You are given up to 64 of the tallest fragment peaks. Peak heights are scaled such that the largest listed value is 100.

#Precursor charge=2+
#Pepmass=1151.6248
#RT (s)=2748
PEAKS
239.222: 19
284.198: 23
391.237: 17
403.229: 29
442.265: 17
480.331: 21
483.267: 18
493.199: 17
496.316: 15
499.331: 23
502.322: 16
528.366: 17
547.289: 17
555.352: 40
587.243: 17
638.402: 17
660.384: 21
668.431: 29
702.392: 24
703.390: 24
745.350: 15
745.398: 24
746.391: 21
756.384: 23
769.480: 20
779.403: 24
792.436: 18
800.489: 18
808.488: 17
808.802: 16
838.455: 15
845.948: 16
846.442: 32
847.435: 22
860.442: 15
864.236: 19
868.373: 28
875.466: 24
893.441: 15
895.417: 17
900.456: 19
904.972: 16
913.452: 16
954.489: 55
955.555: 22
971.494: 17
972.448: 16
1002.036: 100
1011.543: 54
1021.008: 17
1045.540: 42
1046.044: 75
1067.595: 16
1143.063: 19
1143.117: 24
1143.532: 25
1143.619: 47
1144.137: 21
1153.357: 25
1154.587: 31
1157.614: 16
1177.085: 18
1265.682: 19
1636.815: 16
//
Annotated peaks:
403.23,y_3
702.39,y_5
1002.04,y_18^2
1045.54,y_19^2
496.32,b_5
900.46,y_8-NH3
954.49,b_9-NH3
1067.60,b_10-NH3
1154.59,b_11-NH3
1143.12,precursor-NH3^2
1046.04,y_19^2 M+1
1143.62,precursor-NH3^2 M+1
Suggested sequence: IVSPVYTNPISTISGAWLDIR (probable, 90%)
Modifications: none; Chemical formula: C106H168N26O31; Bond coverage: 5 of 20; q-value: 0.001; Measured neutral mass: 2301.235 Da

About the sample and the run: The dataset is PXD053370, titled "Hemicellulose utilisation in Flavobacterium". The sample is from Flavobacterium sp. F52. Sample conditions: material: whole cells; medium: minimal A medium with glucose. Proteins were subjected to digestion with trypsin. Analysis was carried out on Orbitrap Fusion.